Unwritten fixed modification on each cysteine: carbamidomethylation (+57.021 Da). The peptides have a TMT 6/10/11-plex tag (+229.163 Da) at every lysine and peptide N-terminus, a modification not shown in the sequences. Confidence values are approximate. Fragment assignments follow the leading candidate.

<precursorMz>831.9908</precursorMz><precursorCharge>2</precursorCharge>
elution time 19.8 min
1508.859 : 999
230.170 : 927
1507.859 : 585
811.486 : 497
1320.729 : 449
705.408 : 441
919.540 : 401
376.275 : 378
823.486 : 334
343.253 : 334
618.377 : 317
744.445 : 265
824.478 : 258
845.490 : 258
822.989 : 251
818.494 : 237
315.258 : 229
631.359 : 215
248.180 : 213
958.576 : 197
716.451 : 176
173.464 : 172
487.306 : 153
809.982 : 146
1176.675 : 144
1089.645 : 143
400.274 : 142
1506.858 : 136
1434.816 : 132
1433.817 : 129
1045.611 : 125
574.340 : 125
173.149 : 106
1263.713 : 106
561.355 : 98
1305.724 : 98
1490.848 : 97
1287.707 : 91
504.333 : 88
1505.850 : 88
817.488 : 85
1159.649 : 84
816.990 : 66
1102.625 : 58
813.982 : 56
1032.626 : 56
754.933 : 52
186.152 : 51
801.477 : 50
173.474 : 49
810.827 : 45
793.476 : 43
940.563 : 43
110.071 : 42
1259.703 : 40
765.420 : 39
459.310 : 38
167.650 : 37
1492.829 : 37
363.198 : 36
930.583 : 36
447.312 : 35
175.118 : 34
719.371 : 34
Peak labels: whole tag (230.170); y12 (1320.729); y5 (705.408); y7 (919.540); y1 (376.275); prec-NH3++ (823.486); b1 (343.253); y4 (618.377); b6 (744.445); b7 (845.490); prec-H2O++ (822.989); y6 (818.494); a1 (315.258); b5 (631.359); b8 (958.576); a6 (716.451); b3 (487.306); y10 (1176.675); y9 (1089.645); b2 (400.274); b9 (1045.611); b4 (574.340); y11 (1263.713); y3 (561.355); b12 (1287.707); y2 (504.333); b11 (1159.649); b10 (1102.625); y8 (1032.626); b8-H2O (940.563); a3 (459.310); a8 (930.583)
First choice: IGSSGITLSGGQK
Reliability: secure, 99%
PTMs: only the fixed ones | Calculated mass: 1661.9718 Da | Precursor mass error: -2.8 ppm | Matched intensity: 61% | Bonds covered: 12 of 12 | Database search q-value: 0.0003 | Taxon: Chaetomium thermophilum

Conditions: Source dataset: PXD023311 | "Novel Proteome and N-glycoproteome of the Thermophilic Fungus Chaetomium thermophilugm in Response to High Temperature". Sample from Thermochaetoides thermophila. Experimental condition: strain: CGMCC 3.17990; material: mycelium; medium: CCM medium; time: 3 days growth; temperature: 30, 50 and 55 °C mixed in one TMT set; fraction: 4. Proteins were cut into peptides with trypsin. Fragment spectra were generated by HCD and measured on Q Exactive Plus.